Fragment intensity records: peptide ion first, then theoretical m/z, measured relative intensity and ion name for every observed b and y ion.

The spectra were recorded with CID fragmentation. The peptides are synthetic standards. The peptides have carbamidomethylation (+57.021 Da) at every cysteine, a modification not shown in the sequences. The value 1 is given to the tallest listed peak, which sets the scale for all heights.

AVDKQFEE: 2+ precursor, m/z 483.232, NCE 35
148.060 (0.130) (y1)
171.113 (0.220) (b2)
277.103 (0.090) (y2)
286.140 (0.100) (b3)
340.666 (0.020) (y5 2+)
398.180 (0.160) (y6 2+)
409.706 (0.190) (b7 2+)
414.235 (0.040) (b4)
424.171 (0.060) (y3)
447.714 (0.110) (y7 2+)
542.293 (0.070) (b5)
552.230 (0.040) (y4)
680.325 (0.120) (y5)
689.362 (0.250) (b6)
795.352 (1.000) (y6)
818.404 (0.710) (b7)

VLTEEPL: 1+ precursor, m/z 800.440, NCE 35
229.155 (0.020) (y2)
314.207 (0.010) (b3)
358.197 (0.070) (y3)
443.250 (0.030) (b4)
487.240 (0.020) (y4)
572.293 (1.000) (b5)
588.288 (0.060) (y5)
669.345 (0.080) (b6)
701.372 (0.060) (y6)

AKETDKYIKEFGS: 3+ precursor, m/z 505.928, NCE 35
200.139 (0.100) (b2)
284.142 (0.020) (y5 2+)
310.140 (0.020) (y3)
329.182 (0.050) (b3)
337.179 (0.030) (b6 2+)
340.684 (0.010) (y6 2+)
418.711 (0.100) (b7 2+)
422.216 (0.150) (y7 2+)
430.230 (0.040) (b4)
439.182 (0.100) (y4)
475.253 (0.200) (b8 2+)
486.263 (0.230) (y8 2+)
539.301 (0.040) (b9 2+)
543.777 (0.030) (y9 2+)
545.257 (0.150) (b5)
567.277 (0.280) (y5)
594.301 (0.180) (y10 2+)
603.822 (0.030) (b10 2+)
658.822 (1.000) (y11 2+)
673.352 (0.190) (b6)
677.356 (0.130) (b11 2+)
680.361 (0.250) (y6)
705.867 (0.430) (b12 2+)
722.870 (0.070) (y12 2+)
836.415 (0.020) (b7)
843.425 (0.120) (y7)
949.499 (0.020) (b8)

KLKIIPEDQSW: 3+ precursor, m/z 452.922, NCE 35
205.097 (0.120) (y1)
292.129 (0.030) (y2)
298.728 (0.040) (b5 2+)
411.776 (0.010) (b7 2+)
469.289 (0.020) (b8 2+)
533.319 (0.160) (b9 2+)
576.835 (1.000) (b10 2+)
596.449 (0.020) (b5)

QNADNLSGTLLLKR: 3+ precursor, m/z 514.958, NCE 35
175.119 (0.100) (y1)
243.109 (0.060) (b2)
265.195 (0.040) (y4 2+)
303.214 (0.040) (y2)
314.146 (0.060) (b3)
321.737 (0.020) (y5 2+)
372.261 (0.060) (y6 2+)
400.771 (0.220) (y7 2+)
416.298 (0.080) (y3)
429.173 (0.400) (b4)
444.287 (0.340) (y8 2+)
500.829 (0.520) (y9 2+)
529.382 (0.260) (y4)
543.216 (0.040) (b5)
557.851 (0.240) (y10 2+)
615.364 (0.400) (y11 2+)
642.466 (1.000) (y5)
650.883 (0.400) (y12 2+)
656.300 (0.100) (b6)
684.878 (0.080) (b13 2+)
707.904 (0.140) (y13 2+)
743.514 (0.060) (y6)
800.535 (0.020) (y7)
887.567 (0.040) (y8)
901.401 (0.040) (b9)

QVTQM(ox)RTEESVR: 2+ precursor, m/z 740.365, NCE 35
361.219 (1.000) (y3)
490.262 (1.000) (y4)
619.305 (0.250) (y5)
626.801 (0.125) (y10 2+)
676.335 (0.375) (y11 2+)
720.352 (0.250) (y6)
990.467 (0.750) (b8)
1119.510 (0.875) (b9)
1305.610 (0.375) (b11)

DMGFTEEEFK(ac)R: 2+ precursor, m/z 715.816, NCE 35
247.075 (0.080) (b2)
304.096 (0.180) (b3)
345.224 (0.100) (y2)
451.165 (0.140) (b4)
490.738 (0.040) (y7 2+)
492.293 (0.250) (y3)
552.212 (0.120) (b5)
564.272 (0.060) (y8 2+)
592.783 (0.250) (y9 2+)
621.336 (0.240) (y4)
658.303 (0.050) (y10 2+)
681.255 (0.120) (b6)
750.378 (0.370) (y5)
810.297 (0.100) (b7)
879.421 (0.410) (y6)
939.340 (0.120) (b8)
980.468 (1.000) (y7)
1086.408 (0.080) (b9)
1127.537 (0.080) (y8)
1184.558 (0.230) (y9)
1256.514 (0.180) (b10)

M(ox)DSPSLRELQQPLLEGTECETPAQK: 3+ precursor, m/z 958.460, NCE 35
346.208 (0.010) (y3)
350.102 (0.020) (b3)
443.261 (0.340) (y4)
544.309 (0.070) (y5)
587.282 (0.010) (b10 2+)
625.272 (0.030) (y11 2+)
647.271 (0.010) (b6)
651.311 (0.160) (b11 2+)
673.352 (0.050) (y6)
681.814 (0.030) (y12 2+)
699.838 (0.020) (b12 2+)
738.356 (0.020) (y13 2+)
756.380 (0.160) (b13 2+)
786.882 (0.230) (y14 2+)
803.372 (0.040) (b7)
812.922 (0.220) (b14 2+)
833.382 (0.190) (y7)
850.912 (0.110) (y15 2+)
877.443 (0.410) (b15 2+)
905.954 (0.100) (b16 2+)
914.941 (0.070) (y16 2+)
932.414 (0.030) (b8)
1020.999 (0.110) (b18 2+)
1045.498 (0.050) (b9)
1063.472 (0.080) (y9)
1101.014 (0.070) (b19 2+)
1114.055 (0.020) (y19 2+)
1120.494 (0.350) (y10)
1165.536 (0.170) (b20 2+)
1170.597 (0.010) (y20 2+)
1173.557 (0.110) (b10)
1214.113 (0.020) (y21 2+)
1216.059 (1.000) (b21 2+)
1249.536 (0.200) (y11)
1262.639 (0.070) (y22 2+)
1264.586 (0.010) (b22 2+)
1300.104 (0.060) (b23 2+)
1301.615 (0.280) (b11)
1306.155 (0.040) (y23 2+)
1362.621 (0.050) (y12)
1363.669 (0.140) (y24 2+)
1475.705 (0.010) (y13)
1511.752 (0.020) (b13)
1572.757 (0.090) (y14)
1624.836 (0.030) (b14)
1753.879 (0.020) (b15)

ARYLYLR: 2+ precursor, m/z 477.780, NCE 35
175.119 (0.470) (y1)
228.146 (0.210) (b2)
252.650 (0.010) (b4 2+)
288.203 (0.110) (y2)
334.182 (0.010) (b5 2+)
364.211 (0.020) (y5 2+)
391.209 (0.120) (b3)
442.261 (0.100) (y6 2+)
451.266 (0.590) (y3)
504.293 (0.220) (b4)
564.350 (0.460) (y4)
667.356 (0.650) (b5)
727.414 (1.000) (y5)
780.440 (0.910) (b6)